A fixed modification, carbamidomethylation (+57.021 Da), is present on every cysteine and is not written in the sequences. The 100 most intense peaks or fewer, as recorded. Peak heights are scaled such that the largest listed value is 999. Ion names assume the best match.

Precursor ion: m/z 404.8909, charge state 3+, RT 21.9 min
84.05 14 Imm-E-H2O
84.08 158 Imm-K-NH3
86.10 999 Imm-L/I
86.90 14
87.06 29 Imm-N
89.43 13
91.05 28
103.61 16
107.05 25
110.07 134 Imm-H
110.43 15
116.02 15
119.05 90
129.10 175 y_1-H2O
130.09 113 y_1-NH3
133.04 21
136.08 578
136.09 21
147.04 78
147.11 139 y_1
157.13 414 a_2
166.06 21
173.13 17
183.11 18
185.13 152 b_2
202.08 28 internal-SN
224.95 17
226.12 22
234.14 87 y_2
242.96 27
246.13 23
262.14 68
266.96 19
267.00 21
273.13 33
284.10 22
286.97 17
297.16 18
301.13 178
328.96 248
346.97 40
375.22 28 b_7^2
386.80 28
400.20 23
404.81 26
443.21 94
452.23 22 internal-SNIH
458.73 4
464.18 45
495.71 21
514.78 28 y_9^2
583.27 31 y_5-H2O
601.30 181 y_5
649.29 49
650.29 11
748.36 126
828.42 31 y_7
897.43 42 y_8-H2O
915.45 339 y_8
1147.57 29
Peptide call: IALSNIHTESK, probability 99%
Calculated mass: 1211.6510 Da; Error: -0.1 ppm; Share of listed intensity explained: 59%; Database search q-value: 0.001; Protein: Condensin complex subunit 1 C-terminal domain-containing protein (GSPATT00015029001, A0DAQ5); Protein's organism: Paramecium tetraurelia

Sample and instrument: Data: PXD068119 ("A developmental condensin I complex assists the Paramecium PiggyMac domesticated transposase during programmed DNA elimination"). The sample comes from Paramecium tetraurelia. Digestion: trypsin. Instrument = timsTOF Pro 2.